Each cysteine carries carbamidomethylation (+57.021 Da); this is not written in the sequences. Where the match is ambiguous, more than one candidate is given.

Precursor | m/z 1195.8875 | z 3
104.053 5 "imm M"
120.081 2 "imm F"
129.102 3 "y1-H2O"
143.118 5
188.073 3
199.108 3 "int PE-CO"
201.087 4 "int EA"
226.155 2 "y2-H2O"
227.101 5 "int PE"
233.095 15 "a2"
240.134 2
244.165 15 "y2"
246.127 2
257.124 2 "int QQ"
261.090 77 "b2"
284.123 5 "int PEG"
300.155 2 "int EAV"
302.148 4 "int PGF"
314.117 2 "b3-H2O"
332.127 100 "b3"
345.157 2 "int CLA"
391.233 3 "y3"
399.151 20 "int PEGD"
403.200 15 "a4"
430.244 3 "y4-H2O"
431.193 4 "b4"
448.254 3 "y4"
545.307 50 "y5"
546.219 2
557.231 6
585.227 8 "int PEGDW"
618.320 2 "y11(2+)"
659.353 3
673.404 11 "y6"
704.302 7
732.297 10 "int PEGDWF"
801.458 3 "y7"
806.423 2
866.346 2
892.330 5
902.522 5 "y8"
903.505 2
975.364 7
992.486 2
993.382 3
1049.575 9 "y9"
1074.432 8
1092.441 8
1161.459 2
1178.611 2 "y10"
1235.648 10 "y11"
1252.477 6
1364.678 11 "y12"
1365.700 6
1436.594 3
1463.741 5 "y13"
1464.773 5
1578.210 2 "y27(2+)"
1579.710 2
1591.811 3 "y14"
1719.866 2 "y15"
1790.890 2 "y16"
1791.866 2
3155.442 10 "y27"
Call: MEAVPEGDWFCTVCLAQQVEGEFTQKPGFPK
Certainty: 99%
Calculated monoisotopic mass: 3584.6414 Da
Mass error: -0.2 ppm
Precursor neutral mass: 3584.641 Da

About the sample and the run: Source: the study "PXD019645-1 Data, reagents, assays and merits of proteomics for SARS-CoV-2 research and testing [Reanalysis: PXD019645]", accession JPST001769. For digestion, trypsin was used. Which instrument? Orbitrap Fusion Lumos.